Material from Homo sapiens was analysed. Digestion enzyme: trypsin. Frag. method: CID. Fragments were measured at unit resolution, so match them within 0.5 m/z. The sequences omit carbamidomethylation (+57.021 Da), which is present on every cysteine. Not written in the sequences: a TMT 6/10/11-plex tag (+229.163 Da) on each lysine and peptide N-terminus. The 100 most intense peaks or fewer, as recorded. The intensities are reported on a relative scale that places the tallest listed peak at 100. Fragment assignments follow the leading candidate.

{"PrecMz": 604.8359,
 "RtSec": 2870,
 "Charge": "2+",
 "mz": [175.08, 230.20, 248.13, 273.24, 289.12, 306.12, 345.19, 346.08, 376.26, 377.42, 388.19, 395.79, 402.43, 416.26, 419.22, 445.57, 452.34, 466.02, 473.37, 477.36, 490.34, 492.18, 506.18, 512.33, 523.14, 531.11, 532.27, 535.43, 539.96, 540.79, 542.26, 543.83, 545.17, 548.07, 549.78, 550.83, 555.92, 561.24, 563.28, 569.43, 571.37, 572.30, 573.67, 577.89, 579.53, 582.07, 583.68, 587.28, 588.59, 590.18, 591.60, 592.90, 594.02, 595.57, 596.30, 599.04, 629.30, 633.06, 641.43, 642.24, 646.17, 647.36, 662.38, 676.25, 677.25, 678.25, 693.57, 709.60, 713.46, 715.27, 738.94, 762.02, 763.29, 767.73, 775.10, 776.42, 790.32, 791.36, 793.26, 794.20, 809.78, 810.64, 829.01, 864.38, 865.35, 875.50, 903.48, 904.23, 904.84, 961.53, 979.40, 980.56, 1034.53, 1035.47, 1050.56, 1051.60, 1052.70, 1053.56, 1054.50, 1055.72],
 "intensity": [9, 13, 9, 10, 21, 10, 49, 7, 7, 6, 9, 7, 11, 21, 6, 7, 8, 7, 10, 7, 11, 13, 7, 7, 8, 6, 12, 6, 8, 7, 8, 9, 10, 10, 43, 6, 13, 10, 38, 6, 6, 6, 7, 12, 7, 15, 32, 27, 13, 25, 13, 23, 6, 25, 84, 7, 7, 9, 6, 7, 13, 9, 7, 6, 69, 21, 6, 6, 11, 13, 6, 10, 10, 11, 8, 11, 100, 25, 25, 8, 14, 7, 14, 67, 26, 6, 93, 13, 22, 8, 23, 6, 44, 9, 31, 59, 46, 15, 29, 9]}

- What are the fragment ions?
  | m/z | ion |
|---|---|
| 175.08 | y1 |
| 306.12 | y2 |
| 419.22 | y3 |
| 532.27 | y4 |
| 646.17 | y5 |
| 793.26 | y6 |
| 864.38 | y7 |
| 345.19 | b1 |
| 416.26 | b2 |
| 563.28 | b3 |
| 677.25 | b4 |
| 790.32 | b5 |
| 903.48 | b6 |
| 1034.53 | b7 |
| 289.12 | y2-NH3 |
| 629.30 | y5-NH3 |
| 545.17 | b3-H2O |
| 388.19 | a2 |
| 875.50 | a6 |
| 678.25 | b4 iso1 |
| 791.36 | b5 iso1 |
| 794.20 | y6 iso1 |
| 865.35 | y7 iso1 |
| 1035.47 | b7 iso1 |

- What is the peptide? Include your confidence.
  1) DAFNLLMR [0.99]

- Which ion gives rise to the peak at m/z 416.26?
  You are looking at b2 at m/z 416.26, which corresponds to the first 2 residues (DA), charge 1+.

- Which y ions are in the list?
  y1, y2, y3, y4, y5, y6 and y7.

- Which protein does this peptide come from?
  Choline transporter-like protein 5 (SLC44A5, Q8NCS7), residues 590 to 597.